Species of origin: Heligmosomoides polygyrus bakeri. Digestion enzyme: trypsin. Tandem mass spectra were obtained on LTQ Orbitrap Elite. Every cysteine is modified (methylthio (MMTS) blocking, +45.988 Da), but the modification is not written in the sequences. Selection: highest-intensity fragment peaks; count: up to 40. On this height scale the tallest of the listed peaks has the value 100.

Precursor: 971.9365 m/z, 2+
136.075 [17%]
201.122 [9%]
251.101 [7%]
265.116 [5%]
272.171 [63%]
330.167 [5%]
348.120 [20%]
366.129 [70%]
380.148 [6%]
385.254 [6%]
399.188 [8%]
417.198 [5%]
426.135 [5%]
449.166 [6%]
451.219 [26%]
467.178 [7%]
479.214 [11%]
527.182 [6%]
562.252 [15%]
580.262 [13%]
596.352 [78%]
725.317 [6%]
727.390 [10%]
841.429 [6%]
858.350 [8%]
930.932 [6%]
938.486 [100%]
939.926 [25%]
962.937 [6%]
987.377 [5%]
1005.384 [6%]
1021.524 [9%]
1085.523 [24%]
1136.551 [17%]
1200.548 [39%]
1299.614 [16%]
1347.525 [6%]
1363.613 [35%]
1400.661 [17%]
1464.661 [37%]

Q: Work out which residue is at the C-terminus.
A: Arginine [R].

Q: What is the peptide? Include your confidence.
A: YSDITYDM(ox)PNMPNIPR
Confidence in the match: 99%

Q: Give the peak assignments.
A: {"y8": 938.486, "y5": 596.352, "b3": 366.129, "y2": 272.171, "y10": 1200.548, "y12": 1464.661, "y11": 1363.613, "a4": 451.219, "y9": 1085.523, "b3-H2O": 348.120, "imm. Y": 136.075, "y12-CH4SO": 1400.661, "y10-CH4SO": 1136.551, "y11-CH4SO": 1299.614, "b5-H2O": 562.252, "b5": 580.262, "b4": 479.214, "y6": 727.390, "y9-CH4SO": 1021.524, "b7": 858.350, "b2": 251.101, "b8": 1005.384, "b6-H2O": 725.317, "y3": 385.254, "b11": 1347.525, "parent-H2O++": 962.937, "TYDM(ox) internal": 527.182, "y7": 841.429, "TYD internal": 380.148, "b8-H2O": 987.377, "DIT internal": 330.167, "SDIT internal": 417.198, "TY internal": 265.116, "YDM(ox) internal": 426.135}

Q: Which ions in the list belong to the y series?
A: y2, y3, y5, y6, y7, y8, y9, y10, y11 and y12.

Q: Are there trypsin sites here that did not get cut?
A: No.